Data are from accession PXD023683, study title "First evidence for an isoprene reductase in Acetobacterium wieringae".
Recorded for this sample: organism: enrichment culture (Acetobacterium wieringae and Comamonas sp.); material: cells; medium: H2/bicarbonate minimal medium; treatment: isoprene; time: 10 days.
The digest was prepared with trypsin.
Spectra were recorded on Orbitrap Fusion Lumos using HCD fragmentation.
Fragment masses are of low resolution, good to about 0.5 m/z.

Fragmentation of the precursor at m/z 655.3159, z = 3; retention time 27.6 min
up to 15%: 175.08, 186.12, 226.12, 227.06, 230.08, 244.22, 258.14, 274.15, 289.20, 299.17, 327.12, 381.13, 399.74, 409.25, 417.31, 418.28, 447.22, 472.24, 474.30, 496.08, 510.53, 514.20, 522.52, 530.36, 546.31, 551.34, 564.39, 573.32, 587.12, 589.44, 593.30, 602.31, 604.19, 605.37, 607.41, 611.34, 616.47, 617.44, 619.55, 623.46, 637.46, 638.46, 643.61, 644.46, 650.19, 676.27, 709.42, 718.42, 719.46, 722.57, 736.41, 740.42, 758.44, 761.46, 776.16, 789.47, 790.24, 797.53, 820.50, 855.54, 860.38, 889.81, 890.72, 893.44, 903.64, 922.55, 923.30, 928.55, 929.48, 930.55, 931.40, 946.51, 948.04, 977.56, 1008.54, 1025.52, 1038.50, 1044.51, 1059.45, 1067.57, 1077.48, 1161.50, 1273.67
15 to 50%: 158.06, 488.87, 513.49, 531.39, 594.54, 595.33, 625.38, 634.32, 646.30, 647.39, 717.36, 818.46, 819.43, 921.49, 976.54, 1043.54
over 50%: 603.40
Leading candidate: NAIDKSEYPQTADLENR [99%]
PTMs: none | Formula: C82H130N24O32 | Mass error: -1.2 ppm | Matched intensity: 38% | Backbone bonds with an ion: 13 of 16 | Measured neutral mass: 1962.926 Da | Order not shown by the fragments: N1-A2, K5-E7
Marked peaks: {"a2 or y1-NH3": 158.06, "y1": 175.08, "b2": 186.12, "y2": 289.20, "b3": 299.17, "y3": 418.28, "y9²⁺": 522.52, "y4": 531.39, "y10²⁺": 603.40, "b6-H2O": 611.34, "y5": 646.30, "y6": 717.36, "y6 isotope": 718.42, "b7-H2O": 740.42, "b7": 758.44, "y13²⁺": 776.16, "y7": 818.46, "y7 isotope": 819.43, "b8": 921.49, "b8 isotope": 922.55, "y8-NH3": 929.48, "y8-NH3 isotope": 930.55, "y8": 946.51, "y9-H2O": 1025.52, "y9": 1043.54, "y9 isotope": 1044.51}